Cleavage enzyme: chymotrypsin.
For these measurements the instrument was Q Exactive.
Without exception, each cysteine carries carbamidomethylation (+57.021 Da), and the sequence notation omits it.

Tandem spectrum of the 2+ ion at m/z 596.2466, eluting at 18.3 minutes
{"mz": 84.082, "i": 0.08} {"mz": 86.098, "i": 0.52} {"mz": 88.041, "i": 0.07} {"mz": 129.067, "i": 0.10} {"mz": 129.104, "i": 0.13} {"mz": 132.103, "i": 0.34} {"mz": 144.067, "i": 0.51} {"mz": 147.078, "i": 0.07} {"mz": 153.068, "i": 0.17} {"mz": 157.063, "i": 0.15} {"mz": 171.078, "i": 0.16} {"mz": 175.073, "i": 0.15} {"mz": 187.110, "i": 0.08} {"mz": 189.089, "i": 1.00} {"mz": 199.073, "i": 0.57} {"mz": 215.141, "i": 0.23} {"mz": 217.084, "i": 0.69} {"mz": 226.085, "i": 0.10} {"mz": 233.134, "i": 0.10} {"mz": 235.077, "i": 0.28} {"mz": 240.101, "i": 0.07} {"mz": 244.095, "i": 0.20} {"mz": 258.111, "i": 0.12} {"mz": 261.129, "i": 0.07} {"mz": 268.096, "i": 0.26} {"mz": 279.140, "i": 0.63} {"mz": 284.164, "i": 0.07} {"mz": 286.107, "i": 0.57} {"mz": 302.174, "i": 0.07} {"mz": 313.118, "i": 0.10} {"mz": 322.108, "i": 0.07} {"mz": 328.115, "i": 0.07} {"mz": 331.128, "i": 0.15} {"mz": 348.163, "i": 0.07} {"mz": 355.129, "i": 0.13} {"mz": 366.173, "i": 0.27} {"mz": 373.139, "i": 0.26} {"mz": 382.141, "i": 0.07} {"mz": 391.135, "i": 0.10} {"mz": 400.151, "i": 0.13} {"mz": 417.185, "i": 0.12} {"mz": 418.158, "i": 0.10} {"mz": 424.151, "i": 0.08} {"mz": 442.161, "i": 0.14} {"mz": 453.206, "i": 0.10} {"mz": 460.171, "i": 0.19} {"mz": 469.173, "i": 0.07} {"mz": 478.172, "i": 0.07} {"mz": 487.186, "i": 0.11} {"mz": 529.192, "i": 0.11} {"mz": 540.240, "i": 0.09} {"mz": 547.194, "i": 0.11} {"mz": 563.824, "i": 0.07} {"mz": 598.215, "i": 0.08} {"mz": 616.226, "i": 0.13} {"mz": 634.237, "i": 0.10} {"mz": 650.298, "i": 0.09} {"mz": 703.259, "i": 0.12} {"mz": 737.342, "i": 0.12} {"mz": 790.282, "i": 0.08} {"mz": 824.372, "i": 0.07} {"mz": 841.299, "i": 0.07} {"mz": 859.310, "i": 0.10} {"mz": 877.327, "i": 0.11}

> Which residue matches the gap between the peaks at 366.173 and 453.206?
Gap: 87.033 | Match: serine (S) | Residue mass: 87.032

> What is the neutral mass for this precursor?
1190.479 Da, where the mass equals 2 times (m/z − 1.00728).

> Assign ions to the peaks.
132.10 [y1+]; 279.14 [y2+]; 366.17 [y3+]; 453.21 [y4+]; 540.24 [y5+]; 217.08 [b2+]; 215.14 [y2-CH4SO+]; 261.13 [y2-H2O+]; 302.17 [y3-CH4SO+]; 348.16 [y3-H2O+]; 737.34 [y8-CH4SO+]; 824.37 [y9-CH4SO+]; 199.07 [b2-H2O+]; 286.11 [b3-H2O+]; 373.14 [b4-H2O+]; 460.17 [b5-H2O+]; 634.24 [b7-H2O+]; 88.04 [a1+]; 189.09 [a2+]; 147.08 [int SS-CO]; 157.06 [int SS-H2O]; 175.07 [int SS]; 235.08 [int SM(ox)]; 322.11 [int SSM(ox)]; 86.10 [Imm-L/I]

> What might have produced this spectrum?
DTSSSSSSSSM(ox)L
Probability correct: 99%

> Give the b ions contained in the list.
b2.

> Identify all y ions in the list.
y1, y2, y3, y4 and y5.

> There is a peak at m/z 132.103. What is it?
The peak at m/z 132.103 is the ion y1+, which here means the last residue (L), charge 1+.

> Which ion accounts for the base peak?
The ion observed at m/z 189.089 is a2+. It represents the first 2 residues (DT), charge 1+, minus CO.